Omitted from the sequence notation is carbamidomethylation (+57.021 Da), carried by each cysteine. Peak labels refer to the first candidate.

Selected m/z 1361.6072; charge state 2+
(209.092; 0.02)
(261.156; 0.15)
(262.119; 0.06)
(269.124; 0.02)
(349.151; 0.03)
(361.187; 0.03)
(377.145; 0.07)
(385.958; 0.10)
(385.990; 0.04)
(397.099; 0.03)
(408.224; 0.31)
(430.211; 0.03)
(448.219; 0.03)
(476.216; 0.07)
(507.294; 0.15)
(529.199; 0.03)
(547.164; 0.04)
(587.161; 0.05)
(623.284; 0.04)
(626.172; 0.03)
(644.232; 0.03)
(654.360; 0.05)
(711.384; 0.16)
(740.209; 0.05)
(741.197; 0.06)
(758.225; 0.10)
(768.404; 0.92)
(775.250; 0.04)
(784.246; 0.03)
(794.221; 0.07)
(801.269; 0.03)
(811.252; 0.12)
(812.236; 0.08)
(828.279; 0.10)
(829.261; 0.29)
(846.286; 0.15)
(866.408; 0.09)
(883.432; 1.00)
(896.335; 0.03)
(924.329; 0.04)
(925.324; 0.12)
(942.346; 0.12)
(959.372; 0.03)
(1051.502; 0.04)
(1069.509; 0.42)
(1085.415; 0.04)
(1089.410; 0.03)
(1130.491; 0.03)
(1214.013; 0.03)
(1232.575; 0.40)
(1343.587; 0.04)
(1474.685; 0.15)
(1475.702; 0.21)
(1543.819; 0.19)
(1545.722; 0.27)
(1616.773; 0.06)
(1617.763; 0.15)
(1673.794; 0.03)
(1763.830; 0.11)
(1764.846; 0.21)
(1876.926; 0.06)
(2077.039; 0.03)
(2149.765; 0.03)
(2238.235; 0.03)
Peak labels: y2 = 261.156 | y3 = 408.224 | y4 = 507.294 | y5 = 654.360 | y6 = 711.384 | y7 = 768.404 | y8 = 883.432 | y9 = 1069.509 | y10 = 1232.575 | y14 = 1616.773 | y15 = 1763.830 | y16 = 1876.926 | b5 = 547.164 | b8 = 775.250 | b9 = 846.286 | b10 = 959.372 | y8-NH3 = 866.408 | y19-NH3 2+ = 1051.502 | b6-NH3 = 587.161 | b8-NH3 = 758.225 | b9-H2O = 828.279 | b9-NH3 = 829.261 | b10-NH3 = 942.346 | b11-NH3 = 1089.410 | b14-H2O = 1343.587 | int. FN = 262.119 | int. VFN = 361.187 | int. N(+0.98)GGF = 377.145 | y15 isotope = 1764.846
Best match: SDDNDGGNALFAALEYWN(+0.98)GGFVFNK
Probability correct: 99%
Modifications: deamidation on N18 | Precursor mass error: +0.6 ppm | Bond coverage: 14 of 24 | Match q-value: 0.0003

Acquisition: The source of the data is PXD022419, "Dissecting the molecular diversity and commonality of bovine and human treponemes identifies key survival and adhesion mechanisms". The sample: organism: Treponema phagedenis; material: cell pellet. Protein cleavage by trypsin. Acquisition instrument: Q Exactive.